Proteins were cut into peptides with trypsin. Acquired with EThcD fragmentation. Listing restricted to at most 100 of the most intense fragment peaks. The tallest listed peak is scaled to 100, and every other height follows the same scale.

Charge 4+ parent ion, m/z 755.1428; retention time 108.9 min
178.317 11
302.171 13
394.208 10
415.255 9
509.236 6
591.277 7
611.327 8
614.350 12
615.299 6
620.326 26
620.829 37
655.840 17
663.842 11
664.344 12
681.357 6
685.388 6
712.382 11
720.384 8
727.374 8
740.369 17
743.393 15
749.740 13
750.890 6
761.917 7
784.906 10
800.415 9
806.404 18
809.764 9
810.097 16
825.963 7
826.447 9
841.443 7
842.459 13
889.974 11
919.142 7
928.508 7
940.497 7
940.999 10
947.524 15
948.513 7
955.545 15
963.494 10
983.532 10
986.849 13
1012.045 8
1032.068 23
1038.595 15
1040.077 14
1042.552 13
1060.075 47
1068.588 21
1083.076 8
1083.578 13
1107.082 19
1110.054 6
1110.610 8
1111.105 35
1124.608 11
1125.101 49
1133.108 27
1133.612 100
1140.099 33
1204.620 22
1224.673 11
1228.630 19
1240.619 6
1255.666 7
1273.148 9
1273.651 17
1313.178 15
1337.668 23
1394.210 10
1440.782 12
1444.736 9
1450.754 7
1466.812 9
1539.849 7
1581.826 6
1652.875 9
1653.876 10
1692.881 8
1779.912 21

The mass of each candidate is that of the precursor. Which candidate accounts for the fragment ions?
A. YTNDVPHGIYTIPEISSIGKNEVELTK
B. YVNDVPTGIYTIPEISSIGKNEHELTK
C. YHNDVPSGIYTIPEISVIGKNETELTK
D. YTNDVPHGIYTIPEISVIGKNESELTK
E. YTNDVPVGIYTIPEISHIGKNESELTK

Option B, YVNDVPTGIYTIPEISSIGKNEHELTK. For the b, y, c and z ions, the match counts are 5 for A, 31 for B, 7 for C, 6 for D and 20 for E.

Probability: 99%
Assigned peaks:
620.829: z(11)++ M+1
1140.099: c(21)++
620.326: z(11)++
1337.668: c(24)++
1204.620: c(22)++
1779.912: c(16)
1107.082: z(20)++
806.404: c(7)
740.369: z(6)
1273.651: c(23)++ M+1
810.097: y(22)+++ M+1
1313.178: z(24)++
1083.578: c(20)++ M+1
664.344: z(12)++ M+1
889.974: z(16)++
663.842: z(12)++
940.999: z(17)++ M+1
1394.210: c(25)++
784.906: z(14)++
963.494: c(26)+++
394.208: c(3)
1444.736: c(26)++
809.764: y(22)+++
1273.148: c(23)++
1083.076: c(20)++
1692.881: c(15)
611.327: z(5)
720.384: z(13)++
1255.666: y(11)
1450.754: c(13)
591.277: b(5)
940.497: z(17)++
919.142: y(25)+++
948.513: y(17)++
841.443: y(15)++
509.236: c(4)
750.890: prec-NH3++++
1240.619: c(11)
Further peaks fit a co-eluting peptide: EGLPVTADKNWVIVKPEEIQ [z=3] - y(5) 615.299, y(6) 743.393, y(7) 842.459, y(8) 955.545